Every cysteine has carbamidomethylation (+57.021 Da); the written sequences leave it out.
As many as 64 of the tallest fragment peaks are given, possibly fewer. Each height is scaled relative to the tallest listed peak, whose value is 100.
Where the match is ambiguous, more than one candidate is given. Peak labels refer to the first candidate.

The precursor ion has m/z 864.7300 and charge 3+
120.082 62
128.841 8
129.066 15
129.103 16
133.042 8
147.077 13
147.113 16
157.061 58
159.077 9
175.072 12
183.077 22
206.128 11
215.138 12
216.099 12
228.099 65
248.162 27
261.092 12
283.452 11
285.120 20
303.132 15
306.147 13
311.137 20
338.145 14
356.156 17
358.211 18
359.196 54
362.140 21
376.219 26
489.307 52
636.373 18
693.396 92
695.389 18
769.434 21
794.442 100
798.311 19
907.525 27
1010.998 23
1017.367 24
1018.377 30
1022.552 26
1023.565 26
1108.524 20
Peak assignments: F immonium = 120.082 | int AG = 129.066 | y1-H2O = 129.103 | y1 = 147.113 | int SA = 159.077 | int LT = 215.138 | int SAG = 216.099 | y2 = 248.162 | int ME = 261.092 | int TGF = 306.147 | y3-H2O = 358.211 | y3-NH3 = 359.196 | y3 = 376.219 | y4 = 489.307 | y5 = 636.373 | y6 = 693.396 | y7 = 794.442 | y8 = 907.525 | y9 = 1022.552 | y9 13C = 1023.565
Assignment: [Acetyl]-SSAGAMEVMDVFSTDDLTGFLQTK
Match confidence: 0.90
Elemental formula: C111H174N26O41S2
Calculated mass: 2591.1771 Da
Precursor error: -3.5 ppm
Matched intensity: 58%
Organism: Homo sapiens
Residues the ladder does not order: S1-D15

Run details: Organism of origin: Homo sapiens. The peptides result from digestion with trypsin. Fragmentation mode: HCD.